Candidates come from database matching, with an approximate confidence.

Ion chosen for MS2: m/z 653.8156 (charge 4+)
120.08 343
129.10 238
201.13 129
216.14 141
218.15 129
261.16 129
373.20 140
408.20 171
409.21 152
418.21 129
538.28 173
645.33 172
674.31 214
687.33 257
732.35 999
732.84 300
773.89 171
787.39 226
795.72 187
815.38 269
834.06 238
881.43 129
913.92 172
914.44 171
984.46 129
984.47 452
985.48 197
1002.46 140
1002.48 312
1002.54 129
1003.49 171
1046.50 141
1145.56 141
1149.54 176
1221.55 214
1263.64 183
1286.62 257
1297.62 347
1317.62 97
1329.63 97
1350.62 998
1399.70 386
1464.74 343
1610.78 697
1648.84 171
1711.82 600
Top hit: LNSKEDVDTFIEELREEM[+15.9949]EAAK (0.90)
Modifications: oxidation on M18 | Formula: C110H178N28O43S | Monoisotopic mass: 2611.2323 Da | Observed mass: 2611.233 Da
Ion assignments:
| m/z | ion |
|---|---|
| 732.35 | y12++ |
| 1350.62 | y11 |
| 1610.78 | y13 |
| 1711.82 | y14 |
| 120.08 | imm F |
| 1002.48 | b9 |
| 687.33 | b6 |
| 1286.62 | y11-CH4SO |
| 795.72 | y20+++ |
| 1149.54 | b10 |
| 913.92 | y15++ |
| 218.15 | y2 |
| 261.16 | int FI |
| 984.46 | b9-H2O |

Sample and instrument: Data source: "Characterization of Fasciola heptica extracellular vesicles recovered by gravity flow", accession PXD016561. Sample: Fasciola hepatica. Sample details: material: extracellular vesicles from excretory-secretory products; time: adult stage, 5 h culture; extract: gravity flow dialysis isolation. Digestion protease: trypsin.